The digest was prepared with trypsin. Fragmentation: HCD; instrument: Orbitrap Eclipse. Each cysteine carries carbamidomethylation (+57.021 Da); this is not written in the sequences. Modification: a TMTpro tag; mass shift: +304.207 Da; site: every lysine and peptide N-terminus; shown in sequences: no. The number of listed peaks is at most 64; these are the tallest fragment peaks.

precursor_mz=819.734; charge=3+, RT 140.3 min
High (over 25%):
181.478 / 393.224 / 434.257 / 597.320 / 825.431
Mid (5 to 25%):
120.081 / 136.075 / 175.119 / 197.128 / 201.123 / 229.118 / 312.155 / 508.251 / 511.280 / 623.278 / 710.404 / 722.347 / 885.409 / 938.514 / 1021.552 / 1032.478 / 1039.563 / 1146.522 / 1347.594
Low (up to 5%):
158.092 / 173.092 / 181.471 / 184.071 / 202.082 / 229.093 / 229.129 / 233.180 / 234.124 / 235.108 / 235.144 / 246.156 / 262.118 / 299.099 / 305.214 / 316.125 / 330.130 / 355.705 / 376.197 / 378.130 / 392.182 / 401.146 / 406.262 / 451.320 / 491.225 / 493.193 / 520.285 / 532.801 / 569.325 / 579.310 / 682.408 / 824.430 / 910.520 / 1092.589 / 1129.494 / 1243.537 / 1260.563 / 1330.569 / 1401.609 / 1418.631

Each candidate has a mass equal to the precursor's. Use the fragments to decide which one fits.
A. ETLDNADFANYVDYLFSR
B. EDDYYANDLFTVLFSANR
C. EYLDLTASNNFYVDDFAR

C, which is EYLDLTASNNFYVDDFAR. Matches among the b and y ions: 2 for A, 2 for B and 18 for C.

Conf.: 0.99
Marked peaks:
120.081: immonium F
136.075: immonium Y
158.092: y_1-NH3
173.092: TA internal
175.119: y_1
184.071: SN-H2O internal
201.123: LD-CO internal
202.082: SN internal
229.093: NN internal
229.118: LD internal
229.129: y_2-NH3
234.124: NF-CO internal
246.156: y_2
262.118: NF internal
305.214: cleaved tag
316.125: SNN internal
330.130: VDD internal
376.197: y_3-NH3
378.130: DDF internal
392.182: YLD internal
393.224: y_3
406.262: a_1
434.257: b_1
491.225: y_4-NH3
493.193: YVDD internal
508.251: y_4
569.325: a_2
579.310: b_2-H2O
597.320: b_2
623.278: y_5
682.408: a_3
710.404: b_3
722.347: y_6
825.431: b_4
885.409: y_7
910.520: a_5
938.514: b_5
1021.552: b_6-H2O
1032.478: y_8
1039.563: b_6
1092.589: b_7-H2O
1129.494: y_9-NH3
1146.522: y_9
1243.537: y_10-NH3
1260.563: y_10
1330.569: y_11-NH3
1347.594: y_11
1401.609: y_12-NH3
1418.631: y_12